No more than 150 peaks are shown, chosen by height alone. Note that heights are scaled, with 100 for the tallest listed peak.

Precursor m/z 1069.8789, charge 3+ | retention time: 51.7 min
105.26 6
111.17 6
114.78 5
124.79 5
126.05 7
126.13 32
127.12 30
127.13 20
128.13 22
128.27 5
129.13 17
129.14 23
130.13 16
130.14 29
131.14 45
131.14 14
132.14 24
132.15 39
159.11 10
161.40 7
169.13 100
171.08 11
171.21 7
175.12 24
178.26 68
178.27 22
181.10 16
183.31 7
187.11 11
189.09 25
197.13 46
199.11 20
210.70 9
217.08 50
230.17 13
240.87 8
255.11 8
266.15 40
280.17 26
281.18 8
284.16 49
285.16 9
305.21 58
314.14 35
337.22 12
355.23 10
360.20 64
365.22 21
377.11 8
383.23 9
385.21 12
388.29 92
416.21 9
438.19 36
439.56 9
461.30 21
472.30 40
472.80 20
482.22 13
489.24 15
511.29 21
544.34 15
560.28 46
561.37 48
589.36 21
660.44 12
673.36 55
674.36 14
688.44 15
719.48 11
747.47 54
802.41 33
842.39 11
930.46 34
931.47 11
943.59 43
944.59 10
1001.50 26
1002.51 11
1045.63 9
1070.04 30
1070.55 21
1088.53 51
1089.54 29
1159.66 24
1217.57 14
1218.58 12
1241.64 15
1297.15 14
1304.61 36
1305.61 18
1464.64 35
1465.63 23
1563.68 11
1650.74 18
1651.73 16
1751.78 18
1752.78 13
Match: SEPVSVQK[TMTpro]PTVTSVC[Carbamidomethyl]SESAQELAEGQR (prob. 0.99)
Modified residues: a TMTpro tag on K8 and carbamidomethylation on C15
Molecular formula: C127[13C]7H224N36[15N]2O50S
Intensity explained: 58%
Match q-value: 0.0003
Precursor neutral mass: 3206.615 Da
Annotation: 126.13 -> reporter ion, 127.12 -> reporter ion, 127.13 -> reporter ion, 128.13 -> reporter ion, 129.13 -> reporter ion, 129.14 -> reporter ion, 130.13 -> reporter ion, 130.14 -> reporter ion, 131.14 -> reporter ion, 131.14 -> reporter ion, 132.14 -> reporter ion, 132.15 -> reporter ion, 175.12 -> y1, 189.09 -> a2, 217.08 -> b2, 266.15 -> PVS-H2O internal, 284.16 -> PVS internal, 285.16 -> y2-H2O, 305.21 -> intact tag, 314.14 -> b3, 360.20 -> y3, 377.11 -> C[Carbamidomethyl]SE internal, 383.23 -> PVSV internal, 482.22 -> b5-H2O, 489.24 -> y4, 511.29 -> PVSVQ internal, 560.28 -> y5, 660.44 -> VQK[TMTpro] internal, 673.36 -> y6, 674.36 -> y6 13C, 747.47 -> SVQK[TMTpro] internal, 802.41 -> y7, 930.46 -> y8, 931.47 -> y8 13C, 943.59 -> PVSVQK[TMTpro] internal, 944.59 -> PVSVQK[TMTpro] internal 13C, 1001.50 -> y9, 1002.51 -> y9 13C, 1088.53 -> y10, 1089.54 -> y10 13C, 1159.66 -> b8, 1217.57 -> y11, 1218.58 -> y11 13C, 1304.61 -> y12, 1305.61 -> y12 13C, 1464.64 -> y13, 1650.74 -> y15, 1751.78 -> y16, 1752.78 -> y16 13C

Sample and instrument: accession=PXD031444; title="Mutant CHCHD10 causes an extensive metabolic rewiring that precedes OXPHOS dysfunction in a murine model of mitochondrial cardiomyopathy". Species: Mus musculus. Cleaved with trypsin. Note that the data were acquired on Orbitrap Fusion Lumos with HCD fragmentation.